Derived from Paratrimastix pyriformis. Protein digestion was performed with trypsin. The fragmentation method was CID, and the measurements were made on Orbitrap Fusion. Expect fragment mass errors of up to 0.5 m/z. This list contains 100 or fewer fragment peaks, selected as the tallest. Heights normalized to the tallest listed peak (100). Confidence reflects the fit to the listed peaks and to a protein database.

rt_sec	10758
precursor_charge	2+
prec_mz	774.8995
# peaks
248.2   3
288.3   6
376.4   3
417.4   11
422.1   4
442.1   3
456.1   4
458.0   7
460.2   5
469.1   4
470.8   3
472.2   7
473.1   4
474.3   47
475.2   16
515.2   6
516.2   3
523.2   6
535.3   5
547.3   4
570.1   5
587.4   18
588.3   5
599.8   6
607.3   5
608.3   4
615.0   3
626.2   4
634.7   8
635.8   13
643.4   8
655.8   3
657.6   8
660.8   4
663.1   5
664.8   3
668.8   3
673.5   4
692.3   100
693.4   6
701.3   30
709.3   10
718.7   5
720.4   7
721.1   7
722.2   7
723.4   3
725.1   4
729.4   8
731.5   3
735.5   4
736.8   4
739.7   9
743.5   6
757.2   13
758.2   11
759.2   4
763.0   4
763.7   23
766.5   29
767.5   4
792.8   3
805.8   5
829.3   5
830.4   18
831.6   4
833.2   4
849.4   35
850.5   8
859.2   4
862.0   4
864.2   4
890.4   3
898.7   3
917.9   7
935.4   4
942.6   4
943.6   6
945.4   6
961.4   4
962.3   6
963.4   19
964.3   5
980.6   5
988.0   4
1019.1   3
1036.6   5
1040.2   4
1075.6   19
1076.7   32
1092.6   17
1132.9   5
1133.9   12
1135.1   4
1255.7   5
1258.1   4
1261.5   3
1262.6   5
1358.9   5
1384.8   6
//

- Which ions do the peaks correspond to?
  y2 +LR = 288.3, y3 +E = 417.4, y4 +G = 474.3, y5 +I = 587.4, y8 +LEI = 942.6, b4 = 460.2, b5 +F = 607.3, b6 +L = 720.4, b7 +E = 849.4, b9 +II = 1075.6, b8-17 = 945.4, y4 13C = 475.2, y5 13C = 588.3, b7 13C = 850.5

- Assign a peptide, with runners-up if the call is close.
  [Acetyl]-SQDSFLEIIGELR
Chance of being right: 99%
Could also be: none

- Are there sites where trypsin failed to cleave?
  The peptide contains none.

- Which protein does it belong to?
  Uncharacterized protein (PAPYR_7713, A0ABQ8UC85), residues 2 to 14.

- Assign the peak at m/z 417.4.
  Ion y3 is the peak at m/z 417.4: the last 3 residues (ELR), charge 1+.

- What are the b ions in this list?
  b4, b5, b6, b7 and b9.